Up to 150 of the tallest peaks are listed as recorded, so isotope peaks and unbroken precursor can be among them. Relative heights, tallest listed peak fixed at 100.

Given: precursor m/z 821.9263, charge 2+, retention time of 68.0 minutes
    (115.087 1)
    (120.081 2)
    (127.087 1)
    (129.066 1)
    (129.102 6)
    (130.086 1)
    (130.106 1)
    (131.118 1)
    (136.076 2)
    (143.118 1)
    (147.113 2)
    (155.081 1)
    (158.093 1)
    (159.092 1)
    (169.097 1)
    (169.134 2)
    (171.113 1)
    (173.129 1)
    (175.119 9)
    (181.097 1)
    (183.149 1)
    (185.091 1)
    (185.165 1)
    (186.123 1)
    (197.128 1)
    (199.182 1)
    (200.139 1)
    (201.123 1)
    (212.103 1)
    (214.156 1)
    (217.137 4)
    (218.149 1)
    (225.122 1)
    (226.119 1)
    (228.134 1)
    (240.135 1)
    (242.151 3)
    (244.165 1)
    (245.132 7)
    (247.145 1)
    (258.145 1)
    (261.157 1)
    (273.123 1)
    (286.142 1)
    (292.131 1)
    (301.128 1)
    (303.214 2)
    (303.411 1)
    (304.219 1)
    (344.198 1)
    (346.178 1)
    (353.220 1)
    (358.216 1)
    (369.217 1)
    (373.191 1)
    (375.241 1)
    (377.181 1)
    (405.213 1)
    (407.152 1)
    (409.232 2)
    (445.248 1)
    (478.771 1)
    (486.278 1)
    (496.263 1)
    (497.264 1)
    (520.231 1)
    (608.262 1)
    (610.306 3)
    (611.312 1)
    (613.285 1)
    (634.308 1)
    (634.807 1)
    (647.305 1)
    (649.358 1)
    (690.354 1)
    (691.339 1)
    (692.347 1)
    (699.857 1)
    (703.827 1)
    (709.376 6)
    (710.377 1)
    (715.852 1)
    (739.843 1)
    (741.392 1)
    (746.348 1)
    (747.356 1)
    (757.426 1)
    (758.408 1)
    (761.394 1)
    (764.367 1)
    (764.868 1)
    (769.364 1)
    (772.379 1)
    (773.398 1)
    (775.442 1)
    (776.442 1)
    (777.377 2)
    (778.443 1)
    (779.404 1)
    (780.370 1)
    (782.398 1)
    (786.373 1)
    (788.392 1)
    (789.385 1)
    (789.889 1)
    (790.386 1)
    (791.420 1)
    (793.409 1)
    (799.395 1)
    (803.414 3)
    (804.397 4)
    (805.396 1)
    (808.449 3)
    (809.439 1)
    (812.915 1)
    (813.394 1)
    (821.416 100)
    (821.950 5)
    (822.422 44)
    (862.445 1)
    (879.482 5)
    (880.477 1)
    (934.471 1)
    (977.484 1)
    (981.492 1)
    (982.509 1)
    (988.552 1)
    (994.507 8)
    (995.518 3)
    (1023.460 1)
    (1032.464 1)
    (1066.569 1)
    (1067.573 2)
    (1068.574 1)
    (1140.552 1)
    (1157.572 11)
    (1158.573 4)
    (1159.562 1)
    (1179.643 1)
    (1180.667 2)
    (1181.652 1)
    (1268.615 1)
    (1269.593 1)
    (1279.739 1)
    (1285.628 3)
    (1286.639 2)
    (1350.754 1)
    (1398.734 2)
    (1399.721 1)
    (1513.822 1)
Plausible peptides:
1) LMLQYDAVVNSPHR, very strong, 99%
Monoisotopic mass: 1641.8297 Da | Explained intensity: 28% | Cleavages seen: 11 of 13 | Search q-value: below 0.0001 | Protein match: Solute carrier family 25 member 32 (SLC25A32, Q9H2D1) | Residues: 148-161 | Organism: Homo sapiens | Neutral mass: 1641.838 Da | Order not fixed by the main ion series: L1-M2, P12-H13
Fragment annotation:
mz,ion
175.12,y1
409.23,y3
496.26,y4
610.31,y5
709.38,y6
808.45,y7
879.48,y8
994.51,y9
1157.57,y10
1285.63,y11
699.86,y12^2
245.13,b2
358.22,b3
486.28,b4
764.37,b6
934.47,b8
158.09,y1-NH3
692.35,y6-NH3
791.42,y7-NH3
862.45,y8-NH3
977.48,y9-NH3
1140.55,y10-NH3
1268.62,y11-NH3
634.31,y11-H2O^2
746.35,b6-H2O
217.14,a2
812.92,parent-H2O^2
143.12,int(AV-CO)
171.11,int(AV)
185.09,int(SP)
214.16,int(LQ-CO)
242.15,int(LQ)
286.14,int(DAV)
292.13,int(QY)
373.19,int(MLQ)
405.21,int(LQY)
136.08,immonium Y
497.26,y4 13C
611.31,y5 13C
634.81,y11-H2O^2 13C
710.38,y6 13C
995.52,y9 13C
1158.57,y10 13C
1286.64,y11 13C

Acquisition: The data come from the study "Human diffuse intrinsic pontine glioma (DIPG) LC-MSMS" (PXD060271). Species of origin: Homo sapiens. The sample: material: cells; extract: anti-Flag immunoprecipitation. The enzyme used for digestion was trypsin. The instrument was Q Exactive HF, and the fragmentation method was HCD.